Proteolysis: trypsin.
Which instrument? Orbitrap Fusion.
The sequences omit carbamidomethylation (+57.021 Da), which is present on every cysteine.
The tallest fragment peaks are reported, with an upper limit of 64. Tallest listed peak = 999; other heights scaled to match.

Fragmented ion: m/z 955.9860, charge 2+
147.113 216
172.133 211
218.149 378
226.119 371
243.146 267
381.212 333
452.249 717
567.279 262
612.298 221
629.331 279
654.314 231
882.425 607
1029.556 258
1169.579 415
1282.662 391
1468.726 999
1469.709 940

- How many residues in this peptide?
  18 residues.

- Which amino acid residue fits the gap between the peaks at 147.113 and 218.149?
  Peak-to-peak difference 71.036; matches alanine (A), residue mass 71.037.

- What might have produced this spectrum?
  LSNKGELSSLLDSDAYAK
Confidence: very strong
Alternatives: none

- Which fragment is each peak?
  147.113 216 y1
172.133 211 n/a
218.149 378 y2
226.119 371 n/a
243.146 267 internal NK
381.212 333 y3
452.249 717 y4
567.279 262 y5
612.298 221 b6-NH3
629.331 279 b6
654.314 231 y6
882.425 607 y8
1029.556 258 b10
1169.579 415 y11
1282.662 391 y12
1468.726 999 y14
1469.709 940 n/a

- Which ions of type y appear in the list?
  y1, y2, y3, y4, y5, y6, y8, y11, y12 and y14.

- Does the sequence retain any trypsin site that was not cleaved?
  Missed cleavages: 1; C-terminal to K4.

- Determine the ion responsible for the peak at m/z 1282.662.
  The ion observed at m/z 1282.662 is y12. It represents the last 12 residues (LSSLLDSDAYAK), charge 1+.